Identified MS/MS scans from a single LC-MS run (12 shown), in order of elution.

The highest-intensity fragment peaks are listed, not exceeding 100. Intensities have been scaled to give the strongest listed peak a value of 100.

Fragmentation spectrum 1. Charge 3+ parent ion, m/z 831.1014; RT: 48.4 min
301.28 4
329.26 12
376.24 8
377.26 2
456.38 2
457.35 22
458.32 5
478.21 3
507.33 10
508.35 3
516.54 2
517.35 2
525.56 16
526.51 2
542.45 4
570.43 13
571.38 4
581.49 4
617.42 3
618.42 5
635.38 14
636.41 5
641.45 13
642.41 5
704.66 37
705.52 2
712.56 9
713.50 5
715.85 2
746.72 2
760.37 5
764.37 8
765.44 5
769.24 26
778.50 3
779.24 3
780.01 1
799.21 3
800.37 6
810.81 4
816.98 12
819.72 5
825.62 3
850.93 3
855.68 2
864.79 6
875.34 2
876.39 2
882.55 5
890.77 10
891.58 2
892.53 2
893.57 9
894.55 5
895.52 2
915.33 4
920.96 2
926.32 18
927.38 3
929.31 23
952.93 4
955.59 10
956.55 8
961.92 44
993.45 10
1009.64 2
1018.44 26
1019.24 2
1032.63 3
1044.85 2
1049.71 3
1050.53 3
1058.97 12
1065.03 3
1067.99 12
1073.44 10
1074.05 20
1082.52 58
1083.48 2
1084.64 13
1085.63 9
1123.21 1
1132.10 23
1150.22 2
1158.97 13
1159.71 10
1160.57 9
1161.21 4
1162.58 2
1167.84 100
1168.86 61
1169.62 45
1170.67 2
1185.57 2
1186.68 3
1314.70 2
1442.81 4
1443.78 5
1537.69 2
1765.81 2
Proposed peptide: [+229.1629]-VQIAANEETQEREEQMK[+229.1629], 99%
Explained peaks:
1082.52,y16^2+
961.92,y14^2+
704.66,y9^2+
1018.44,y15^2+
769.24,y10^2+
929.31,b14^2+
457.35,b2
926.32,y13^2+
525.56,y6^2+
635.38,y3
1084.64,b8
641.45,b4
570.43,b3
329.26,b1
1058.97,b16^2+
890.77,y12^2+
507.33,y2
955.59,b7
993.45,b15^2+
1085.63,b8 M+1
893.57,y5
712.56,b5
376.24,y1
764.37,y4
618.42,y3-17
636.41,y3 M+1
642.41,b4 M+1
894.55,y5 M+1
713.50,b5 M+1
458.32,b2 M+1
765.44,y4 M+1
1442.81,b11
301.28,a1
571.38,b3 M+1
542.45,a3
617.42,y3-18
508.35,y2 M+1
1032.63,y6-17
1185.57,b9
377.26,y1 M+1

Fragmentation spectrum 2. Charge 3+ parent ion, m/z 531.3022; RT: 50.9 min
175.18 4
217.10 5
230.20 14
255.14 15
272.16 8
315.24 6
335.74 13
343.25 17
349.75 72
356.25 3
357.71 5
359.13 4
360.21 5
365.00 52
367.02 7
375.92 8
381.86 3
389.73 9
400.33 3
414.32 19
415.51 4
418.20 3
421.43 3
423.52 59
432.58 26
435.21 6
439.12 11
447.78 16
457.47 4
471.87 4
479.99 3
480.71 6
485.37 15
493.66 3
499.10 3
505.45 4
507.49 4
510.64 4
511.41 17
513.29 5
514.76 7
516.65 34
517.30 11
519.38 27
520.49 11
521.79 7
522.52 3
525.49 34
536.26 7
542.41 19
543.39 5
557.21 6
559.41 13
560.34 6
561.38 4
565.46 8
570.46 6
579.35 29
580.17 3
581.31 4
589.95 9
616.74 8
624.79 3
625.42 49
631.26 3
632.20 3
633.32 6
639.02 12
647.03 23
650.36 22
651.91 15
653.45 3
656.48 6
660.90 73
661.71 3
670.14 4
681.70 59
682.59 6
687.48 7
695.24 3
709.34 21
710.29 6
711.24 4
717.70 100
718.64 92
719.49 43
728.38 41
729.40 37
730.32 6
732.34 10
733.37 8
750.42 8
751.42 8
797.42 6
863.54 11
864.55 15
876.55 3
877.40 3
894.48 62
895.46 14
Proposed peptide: [+229.1629]-LAAGRPFNTYPR, 99%
Explained peaks:
660.90,b10^2+
349.75,b5^2+
894.48,y7
625.42,y11^2+
525.49,precursor-18^3+
579.35,b9^2+
650.36,y5
709.34,b11^2+
414.32,b2
542.41,b4
343.25,b1
447.78,y7^2+
651.91,b10-18^2+
485.37,b3
255.14,y2-17
895.46,y7 M+1
589.95,y10^2+
272.16,y2
536.26,y4
797.42,y6
435.21,y3
633.32,y5-17
543.39,b4 M+1
471.87,b7^2+
175.18,y1
415.51,b2 M+1
418.20,y3-17

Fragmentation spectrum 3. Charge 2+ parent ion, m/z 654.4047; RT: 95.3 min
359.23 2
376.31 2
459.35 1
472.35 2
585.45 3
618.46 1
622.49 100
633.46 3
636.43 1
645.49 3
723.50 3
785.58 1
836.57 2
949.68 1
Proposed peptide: [+229.1629]-EIISLM[+15.9949]K[+229.1629], 90%
Explained peaks:
585.45,b3
645.49,precursor-18^2+
723.50,y4
472.35,b2
376.31,y1
636.43,y3
785.58,b5
618.46,y3-18

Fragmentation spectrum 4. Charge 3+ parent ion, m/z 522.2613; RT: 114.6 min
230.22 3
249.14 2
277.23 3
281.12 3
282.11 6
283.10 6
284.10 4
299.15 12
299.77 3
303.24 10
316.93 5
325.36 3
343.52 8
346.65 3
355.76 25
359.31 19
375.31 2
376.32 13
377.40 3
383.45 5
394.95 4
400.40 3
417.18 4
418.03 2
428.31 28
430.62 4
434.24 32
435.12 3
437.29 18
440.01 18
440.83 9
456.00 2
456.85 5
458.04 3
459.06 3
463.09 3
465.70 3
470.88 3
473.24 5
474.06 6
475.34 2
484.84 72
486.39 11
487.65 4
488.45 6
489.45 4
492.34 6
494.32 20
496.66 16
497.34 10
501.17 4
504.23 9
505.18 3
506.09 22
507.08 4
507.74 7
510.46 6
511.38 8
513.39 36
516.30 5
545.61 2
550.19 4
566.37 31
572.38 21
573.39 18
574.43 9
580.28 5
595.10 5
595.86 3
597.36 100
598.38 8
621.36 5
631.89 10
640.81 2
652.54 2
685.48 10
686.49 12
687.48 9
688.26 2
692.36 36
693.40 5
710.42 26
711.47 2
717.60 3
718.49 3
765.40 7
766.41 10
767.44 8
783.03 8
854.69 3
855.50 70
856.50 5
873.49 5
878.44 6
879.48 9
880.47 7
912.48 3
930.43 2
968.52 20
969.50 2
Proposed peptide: [+229.1629]-FDEAYIYMQR, 99%
Explained peaks:
597.36,y4
484.84,b6^2+
855.50,b5
692.36,b4
434.24,y3
566.37,b7^2+
428.31,b5^2+
710.42,y5
355.76,y5^2+
968.52,b6
437.29,y6^2+
299.15,y4^2+
631.89,b8^2+
303.24,y2
598.38,y4 M+1
492.34,b2
856.50,b5 M+1
873.49,y6
621.36,b3
435.12,y3 M+1
969.50,b6 M+1
711.47,y5 M+1

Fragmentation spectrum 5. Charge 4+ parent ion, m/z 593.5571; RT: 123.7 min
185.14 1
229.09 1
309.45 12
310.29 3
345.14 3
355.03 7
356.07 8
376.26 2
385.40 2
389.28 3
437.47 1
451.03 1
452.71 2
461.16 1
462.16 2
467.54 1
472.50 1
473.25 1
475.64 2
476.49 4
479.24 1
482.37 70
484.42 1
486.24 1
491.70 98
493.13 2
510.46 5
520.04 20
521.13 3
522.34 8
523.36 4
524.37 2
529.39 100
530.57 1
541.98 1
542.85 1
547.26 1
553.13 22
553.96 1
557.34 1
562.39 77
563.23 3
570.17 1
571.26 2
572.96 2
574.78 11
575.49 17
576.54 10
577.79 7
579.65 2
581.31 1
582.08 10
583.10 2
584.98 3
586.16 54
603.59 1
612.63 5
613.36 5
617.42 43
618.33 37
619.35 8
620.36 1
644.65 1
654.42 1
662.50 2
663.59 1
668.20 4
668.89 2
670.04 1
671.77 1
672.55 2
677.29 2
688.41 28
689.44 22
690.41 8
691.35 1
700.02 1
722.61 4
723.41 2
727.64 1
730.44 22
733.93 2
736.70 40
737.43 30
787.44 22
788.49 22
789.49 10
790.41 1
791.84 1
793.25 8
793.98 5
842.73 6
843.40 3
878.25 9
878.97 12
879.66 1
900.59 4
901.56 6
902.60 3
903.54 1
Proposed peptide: [+229.1629]-YEPERDEWHLVAPMLTR, 99%
Explained peaks:
529.39,b10^3+
491.70,b9^3+
562.39,b11^3+
617.42,y5
736.70,b9^2+
688.41,y6
787.44,y7
730.44,b4-18
309.45,y5^2+
574.78,b7^2+
878.25,b12^2+
793.25,b10^2+
522.34,b2
900.59,y8
389.28,y3

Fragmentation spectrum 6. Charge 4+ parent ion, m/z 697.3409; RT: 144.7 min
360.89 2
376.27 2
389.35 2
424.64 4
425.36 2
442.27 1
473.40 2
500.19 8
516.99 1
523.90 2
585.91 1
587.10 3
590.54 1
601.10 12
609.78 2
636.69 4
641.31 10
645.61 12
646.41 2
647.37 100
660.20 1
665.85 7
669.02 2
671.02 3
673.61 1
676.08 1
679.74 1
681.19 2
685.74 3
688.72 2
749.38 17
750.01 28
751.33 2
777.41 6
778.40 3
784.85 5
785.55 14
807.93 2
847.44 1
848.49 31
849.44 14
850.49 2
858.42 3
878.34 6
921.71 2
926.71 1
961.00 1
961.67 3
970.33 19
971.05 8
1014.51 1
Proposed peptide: [+229.1629]-GFGDGGGAPSWAPEDAWMGTHPK[+229.1629], 90%
Explained peaks:
647.37,y15^3+
848.49,b8
970.33,y15^2+
849.44,b8 M+1
645.61,b12^2+
601.10,b11-18^2+
641.31,y15-18^3+ or y15-17^3+
500.19,y11^3+
777.41,b7
784.85,y12^2+
778.40,b7 M+1
376.27,y1

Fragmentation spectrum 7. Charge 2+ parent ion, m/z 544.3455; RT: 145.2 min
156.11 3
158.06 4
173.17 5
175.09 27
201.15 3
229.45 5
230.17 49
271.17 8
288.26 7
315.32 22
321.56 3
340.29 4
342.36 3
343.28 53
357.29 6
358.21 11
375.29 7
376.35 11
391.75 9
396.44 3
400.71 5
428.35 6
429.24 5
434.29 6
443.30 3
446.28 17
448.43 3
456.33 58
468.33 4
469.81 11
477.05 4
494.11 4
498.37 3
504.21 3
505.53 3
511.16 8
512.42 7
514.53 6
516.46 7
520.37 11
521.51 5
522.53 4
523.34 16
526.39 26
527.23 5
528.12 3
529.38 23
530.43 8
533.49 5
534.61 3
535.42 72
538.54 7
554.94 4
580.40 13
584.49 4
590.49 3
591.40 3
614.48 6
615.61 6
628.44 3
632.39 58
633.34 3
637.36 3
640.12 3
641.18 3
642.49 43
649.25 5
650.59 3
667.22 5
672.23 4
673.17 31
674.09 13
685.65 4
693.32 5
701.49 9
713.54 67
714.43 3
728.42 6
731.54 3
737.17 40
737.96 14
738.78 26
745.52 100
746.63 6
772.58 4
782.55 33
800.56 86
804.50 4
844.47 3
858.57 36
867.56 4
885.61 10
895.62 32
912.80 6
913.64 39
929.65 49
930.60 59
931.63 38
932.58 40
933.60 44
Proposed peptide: [+229.1629]-LLWASLR, 99%
Explained peaks:
745.52,y6
800.56,b5
535.42,precursor-18^2+
713.54,b4
456.33,b2
632.39,y5
343.28,b1
642.49,b3
913.64,b6
782.55,b5-18
895.62,b6-18
175.09,y1
315.32,a1
446.28,y4
358.21,y3-17
885.61,a6
271.17,y2-17
288.26,y2
375.29,y3
728.42,y6-17
746.63,y6 M+1
357.29,y3-18
772.58,a5
633.34,y5 M+1
714.43,b4 M+1

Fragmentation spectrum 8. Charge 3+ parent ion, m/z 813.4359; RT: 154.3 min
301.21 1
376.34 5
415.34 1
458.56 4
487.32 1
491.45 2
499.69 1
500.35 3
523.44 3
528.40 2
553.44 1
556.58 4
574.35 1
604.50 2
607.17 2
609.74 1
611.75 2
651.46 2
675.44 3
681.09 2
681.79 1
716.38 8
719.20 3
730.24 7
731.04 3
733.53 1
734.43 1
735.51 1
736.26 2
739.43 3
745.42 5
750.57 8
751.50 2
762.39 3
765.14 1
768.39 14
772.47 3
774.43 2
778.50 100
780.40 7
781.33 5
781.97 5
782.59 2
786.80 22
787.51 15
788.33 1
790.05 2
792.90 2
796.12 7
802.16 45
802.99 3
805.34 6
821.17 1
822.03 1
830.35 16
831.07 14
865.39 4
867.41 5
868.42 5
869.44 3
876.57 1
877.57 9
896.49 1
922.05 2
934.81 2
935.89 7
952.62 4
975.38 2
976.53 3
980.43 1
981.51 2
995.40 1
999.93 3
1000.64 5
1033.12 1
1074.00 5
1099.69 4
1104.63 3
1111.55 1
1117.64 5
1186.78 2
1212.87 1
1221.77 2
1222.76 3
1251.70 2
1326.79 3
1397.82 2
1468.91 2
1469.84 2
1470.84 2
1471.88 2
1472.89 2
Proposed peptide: [+229.1629]-QEAK[+229.1629]PEAFVLSPLEM[+15.9949]SST, 90%
Explained peaks:
786.80,b10^2+
830.35,b11^2+
780.40,y7
867.41,y8
781.33,y7 M+1
976.53,y16^2+

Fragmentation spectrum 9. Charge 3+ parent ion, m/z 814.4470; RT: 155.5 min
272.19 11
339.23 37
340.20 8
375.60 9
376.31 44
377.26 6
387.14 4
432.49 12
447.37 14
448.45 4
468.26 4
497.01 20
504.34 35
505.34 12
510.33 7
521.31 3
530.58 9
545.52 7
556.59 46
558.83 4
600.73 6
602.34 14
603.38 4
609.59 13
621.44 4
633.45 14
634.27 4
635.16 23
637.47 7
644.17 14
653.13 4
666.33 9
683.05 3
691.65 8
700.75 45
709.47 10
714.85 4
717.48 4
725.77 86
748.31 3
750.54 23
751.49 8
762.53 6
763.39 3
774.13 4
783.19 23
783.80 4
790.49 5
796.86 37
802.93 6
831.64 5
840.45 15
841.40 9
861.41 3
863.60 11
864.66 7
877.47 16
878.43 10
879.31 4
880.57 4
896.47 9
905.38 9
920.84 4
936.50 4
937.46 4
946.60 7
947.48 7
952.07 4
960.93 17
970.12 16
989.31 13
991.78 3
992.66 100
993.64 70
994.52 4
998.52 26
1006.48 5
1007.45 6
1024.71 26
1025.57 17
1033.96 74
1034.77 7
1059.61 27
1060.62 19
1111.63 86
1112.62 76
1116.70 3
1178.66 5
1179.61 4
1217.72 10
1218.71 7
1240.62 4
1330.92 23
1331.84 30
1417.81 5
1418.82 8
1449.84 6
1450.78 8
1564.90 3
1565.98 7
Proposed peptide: [+229.1629]-AAPPALLEPLQPPTDVSQDPR, 90%
Explained peaks:
992.66,b8
1111.63,y10
725.77,y13^2+
1112.62,y10 M+1
993.64,b8 M+1
556.59,y10^2+
1330.92,b11
750.54,b6
602.34,y5
432.49,b7^2+
272.19,y2
863.60,b7
666.33,b11^2+
751.49,b6 M+1
864.66,b7 M+1
637.47,b5
1449.84,y13
603.38,y5 M+1
387.14,y3

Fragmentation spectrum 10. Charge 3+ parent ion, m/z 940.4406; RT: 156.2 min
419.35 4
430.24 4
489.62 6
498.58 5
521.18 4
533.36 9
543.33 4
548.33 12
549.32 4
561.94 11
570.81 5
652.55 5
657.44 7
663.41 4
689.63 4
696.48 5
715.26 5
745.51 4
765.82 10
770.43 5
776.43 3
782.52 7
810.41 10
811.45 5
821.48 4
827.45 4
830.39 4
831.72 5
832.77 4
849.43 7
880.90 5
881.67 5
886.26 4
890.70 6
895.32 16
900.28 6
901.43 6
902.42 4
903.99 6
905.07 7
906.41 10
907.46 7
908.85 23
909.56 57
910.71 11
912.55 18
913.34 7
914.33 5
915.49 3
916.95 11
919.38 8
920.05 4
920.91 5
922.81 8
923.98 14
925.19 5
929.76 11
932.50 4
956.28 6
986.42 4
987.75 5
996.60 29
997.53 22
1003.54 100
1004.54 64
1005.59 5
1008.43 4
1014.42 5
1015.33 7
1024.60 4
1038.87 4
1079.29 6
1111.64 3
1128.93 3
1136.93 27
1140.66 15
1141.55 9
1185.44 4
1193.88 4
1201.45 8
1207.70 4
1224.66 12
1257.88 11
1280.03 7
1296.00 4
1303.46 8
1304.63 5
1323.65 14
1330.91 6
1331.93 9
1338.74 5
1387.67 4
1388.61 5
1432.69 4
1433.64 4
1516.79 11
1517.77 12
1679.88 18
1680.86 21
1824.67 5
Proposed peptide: [+229.1629]-GFVYNVSPYMEYHPGGEDELMR, 99%
Explained peaks:
1003.54,y9
1004.54,y9 M+1
909.56,b6
996.60,b7
1136.93,b18^2+
908.85,b13^2+
997.53,b7 M+1
1680.86,b12 M+1
912.55,y15^2+
1679.88,b12
1140.66,y10
548.33,y4
1517.77,b11 M+1
910.71,b6 M+1
1257.88,b20^2+
1516.79,b11
810.41,b5
906.41,y8
533.36,b3
1141.55,y10 M+1
1201.45,b19^2+
907.46,y8 M+1
849.43,y7
1079.29,b17^2+
811.45,b5 M+1
652.55,y11^2+
696.48,b4
419.35,y3
1433.64,y12 M+1
549.32,y4 M+1
1432.69,y12
663.41,y5
1387.67,b10

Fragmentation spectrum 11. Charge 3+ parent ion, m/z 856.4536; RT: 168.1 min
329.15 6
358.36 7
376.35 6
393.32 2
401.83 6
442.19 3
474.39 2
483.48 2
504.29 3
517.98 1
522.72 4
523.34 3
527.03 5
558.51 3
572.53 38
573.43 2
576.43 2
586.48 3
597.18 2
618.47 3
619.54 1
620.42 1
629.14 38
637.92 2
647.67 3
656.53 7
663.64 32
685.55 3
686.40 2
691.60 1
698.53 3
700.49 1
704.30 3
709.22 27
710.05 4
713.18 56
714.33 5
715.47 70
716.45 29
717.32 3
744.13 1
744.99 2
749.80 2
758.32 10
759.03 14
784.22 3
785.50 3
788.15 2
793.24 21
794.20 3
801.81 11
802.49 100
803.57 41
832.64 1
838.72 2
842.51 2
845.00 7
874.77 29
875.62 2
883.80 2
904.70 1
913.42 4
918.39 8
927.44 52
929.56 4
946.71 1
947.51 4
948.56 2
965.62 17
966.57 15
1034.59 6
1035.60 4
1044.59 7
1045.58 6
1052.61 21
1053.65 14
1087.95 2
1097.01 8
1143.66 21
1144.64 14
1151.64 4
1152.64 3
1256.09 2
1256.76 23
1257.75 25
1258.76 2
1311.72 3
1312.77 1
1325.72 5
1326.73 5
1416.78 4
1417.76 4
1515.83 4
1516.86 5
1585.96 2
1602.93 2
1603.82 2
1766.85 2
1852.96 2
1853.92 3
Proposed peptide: [+229.1629]-TLQLDEDVLC[+57.0215]VSYSPNQK[+229.1629], 99%
Explained peaks:
802.49,y5
715.47,y4
713.18,y10^2+
927.44,b14^2+
803.57,y5 M+1
629.14,b9^2+
572.53,b3 or b8^2+
716.45,y4 M+1
874.77,b13-18^2+
709.22,b10^2+
1256.76,b9
793.24,b12-18^2+
1143.66,b8
1052.61,y7
965.62,y6
1053.65,y7 M+1
1144.64,b8 M+1
801.81,b12^2+
758.32,b11^2+
1097.01,b17^2+
1044.59,b7
656.53,y9^2+
401.83,y5^2+
1034.59,y7-18
376.35,y1
1045.58,b7 M+1
1417.76,b10 M+1
1416.78,b10
1151.64,y8
947.51,y6-18
929.56,b6
1515.83,b11
618.47,y3
1152.64,y8 M+1
685.55,b4
1311.72,y9
698.53,y4-17
785.50,y5-17
504.29,y2
483.48,y6^2+
576.43,y8^2+
1602.93,b12
686.40,b4 M+1
1852.96,b14
1312.77,y9 M+1
619.54,y3 M+1

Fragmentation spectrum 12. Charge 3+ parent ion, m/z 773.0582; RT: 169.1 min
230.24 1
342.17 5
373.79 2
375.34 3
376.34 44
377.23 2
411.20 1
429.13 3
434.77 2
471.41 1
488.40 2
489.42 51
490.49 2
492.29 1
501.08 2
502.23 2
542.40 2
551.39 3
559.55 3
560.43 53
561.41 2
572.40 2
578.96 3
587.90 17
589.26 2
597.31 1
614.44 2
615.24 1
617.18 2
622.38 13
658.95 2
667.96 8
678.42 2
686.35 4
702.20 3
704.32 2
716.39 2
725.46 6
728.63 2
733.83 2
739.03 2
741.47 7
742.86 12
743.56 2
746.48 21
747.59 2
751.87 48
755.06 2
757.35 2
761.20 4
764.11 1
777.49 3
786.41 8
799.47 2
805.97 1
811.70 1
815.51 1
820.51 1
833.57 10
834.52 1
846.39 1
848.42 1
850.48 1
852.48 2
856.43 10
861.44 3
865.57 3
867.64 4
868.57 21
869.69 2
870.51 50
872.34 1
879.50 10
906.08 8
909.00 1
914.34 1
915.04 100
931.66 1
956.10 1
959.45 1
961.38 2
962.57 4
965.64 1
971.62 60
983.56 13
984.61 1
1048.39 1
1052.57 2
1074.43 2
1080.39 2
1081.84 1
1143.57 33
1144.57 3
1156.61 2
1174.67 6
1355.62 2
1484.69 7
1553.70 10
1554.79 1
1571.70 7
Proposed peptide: [+229.1629]-TGYAFVDC[+57.0215]PDESWALK[+229.1629], 99%
Explained peaks:
915.04,b14^2+
971.62,b15^2+
560.43,y3
489.42,y2
870.51,b13-18^2+
376.34,y1
1143.57,b8
868.57,b6
746.48,y4
587.90,y8^2+
622.38,b4
983.56,b7
742.86,b11^2+
833.57,y5
1553.70,b12-18
879.50,b13^2+
906.08,b14-18^2+
667.96,y9^2+
786.41,b12^2+
1484.69,b11
741.47,a5
1571.70,b12
1174.67,y8
725.46,y10^2+
962.57,y6
578.96,y8-18^2+
551.39,b3
1144.57,b8 M+1
777.49,b12-18^2+
678.42,b10^2+
716.39,y10-18^2+
373.79,y4^2+
561.41,y3 M+1
542.40,y3-18
869.69,b6 M+1
572.40,b8^2+
747.59,y4 M+1
490.49,y2 M+1
1355.62,b10
377.23,y1 M+1
834.52,y5 M+1
1554.79,b12-18 M+1
984.61,b7 M+1

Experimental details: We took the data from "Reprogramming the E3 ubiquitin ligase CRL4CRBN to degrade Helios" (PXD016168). The sample was taken from Homo sapiens. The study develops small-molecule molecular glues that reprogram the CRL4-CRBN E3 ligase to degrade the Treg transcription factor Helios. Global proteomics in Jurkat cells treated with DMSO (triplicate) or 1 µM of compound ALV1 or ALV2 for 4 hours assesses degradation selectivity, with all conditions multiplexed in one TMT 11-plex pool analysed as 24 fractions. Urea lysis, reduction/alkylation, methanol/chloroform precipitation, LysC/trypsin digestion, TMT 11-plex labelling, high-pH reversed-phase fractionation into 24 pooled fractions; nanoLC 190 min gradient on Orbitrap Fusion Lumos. The sample: run type: fraction series; strain: Jurkat; material: cells; health: T-cell acute lymphoblastic leukemia cell line; time: 4 hours; tmt channels: vehicle (DMSO) x3, ALV1 1 µM, ALV2 1 µM; fraction: 10. Proteolysis was carried out with trypsin. Instrument: Orbitrap Fusion Lumos (fragmentation by CID). MS2 resolution: low (0.5 m/z tolerance).